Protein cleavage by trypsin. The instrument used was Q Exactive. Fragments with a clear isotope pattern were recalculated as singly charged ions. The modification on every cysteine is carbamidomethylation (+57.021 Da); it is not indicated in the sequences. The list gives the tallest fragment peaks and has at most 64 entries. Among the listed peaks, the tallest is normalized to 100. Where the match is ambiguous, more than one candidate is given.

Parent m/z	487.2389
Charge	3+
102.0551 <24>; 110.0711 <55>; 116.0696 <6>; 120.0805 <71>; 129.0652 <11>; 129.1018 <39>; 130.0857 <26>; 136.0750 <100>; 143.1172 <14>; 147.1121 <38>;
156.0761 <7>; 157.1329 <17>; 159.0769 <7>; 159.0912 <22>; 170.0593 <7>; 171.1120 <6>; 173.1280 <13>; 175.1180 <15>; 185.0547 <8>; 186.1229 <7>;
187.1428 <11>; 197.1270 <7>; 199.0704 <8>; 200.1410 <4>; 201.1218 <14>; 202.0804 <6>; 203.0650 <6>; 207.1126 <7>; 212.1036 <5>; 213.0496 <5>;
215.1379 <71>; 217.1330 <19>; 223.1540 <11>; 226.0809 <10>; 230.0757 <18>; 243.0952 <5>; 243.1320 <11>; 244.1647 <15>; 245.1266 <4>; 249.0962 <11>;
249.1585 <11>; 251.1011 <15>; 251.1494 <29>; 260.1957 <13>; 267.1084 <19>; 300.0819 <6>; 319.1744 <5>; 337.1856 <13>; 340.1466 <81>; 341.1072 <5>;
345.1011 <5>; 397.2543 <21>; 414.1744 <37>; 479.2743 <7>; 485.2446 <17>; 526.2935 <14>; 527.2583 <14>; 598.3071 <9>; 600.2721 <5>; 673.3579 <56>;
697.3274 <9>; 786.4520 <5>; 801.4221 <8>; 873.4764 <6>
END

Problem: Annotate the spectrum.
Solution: y1 +K 147.1121, y2 +I 260.1957, y3 +H 397.2543, y4 +E 526.2935, y5 +F 673.3579, y5++ 337.1856, y6 +L 786.4520, y7 +S 873.4764, b2 +LE 243.1320, y1-H2O 129.1018, y1-NH3 130.0857, b3-NH3 340.1466, a2 215.1379, int(SL-CO) 173.1280, int(DS-H2O) 185.0547, int(SL) 201.1218, int(ND-CO) 202.0804, int(DS) 203.0650, int(HI-CO) 223.1540, int(ND) 230.0757, int(EH-H2O) 249.0962, int(HI) 251.1494, int(EH) 267.1084, int(NDD) 345.1011, int(FEH) 414.1744, int(LFEH) 527.2583, imm. E 102.0551, imm. H 110.0711, imm. F 120.0805

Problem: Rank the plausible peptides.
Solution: LENDDSLFEHIK (confidence 99%)